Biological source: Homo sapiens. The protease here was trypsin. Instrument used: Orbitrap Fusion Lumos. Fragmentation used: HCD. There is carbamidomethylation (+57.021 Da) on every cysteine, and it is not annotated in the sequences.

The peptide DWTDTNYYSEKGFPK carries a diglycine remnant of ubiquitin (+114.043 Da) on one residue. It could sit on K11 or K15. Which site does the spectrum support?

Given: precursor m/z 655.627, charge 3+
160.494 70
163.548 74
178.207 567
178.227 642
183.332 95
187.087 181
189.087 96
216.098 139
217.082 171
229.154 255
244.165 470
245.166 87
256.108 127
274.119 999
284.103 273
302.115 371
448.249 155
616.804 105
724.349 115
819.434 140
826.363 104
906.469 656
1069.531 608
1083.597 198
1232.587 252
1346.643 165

The modification lies on K11, hence DWTDTNYYSEK[GG]GFPK. Supporting ion data: y2 at 244.165 and y4 at 448.249. Fit: K11, not K15.

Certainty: near certain
Interpreted peaks: internal TD-CO = 189.087, internal TN = 216.098, internal TD = 217.082, y2 = 244.165, a2 = 274.119, b2-H2O = 284.103, b2 = 302.115, y4 = 448.249, y9++ = 616.804, y11++ = 724.349, y6 = 819.434, y7 = 906.469, y8 = 1069.531, y9 = 1232.587, y10 = 1346.643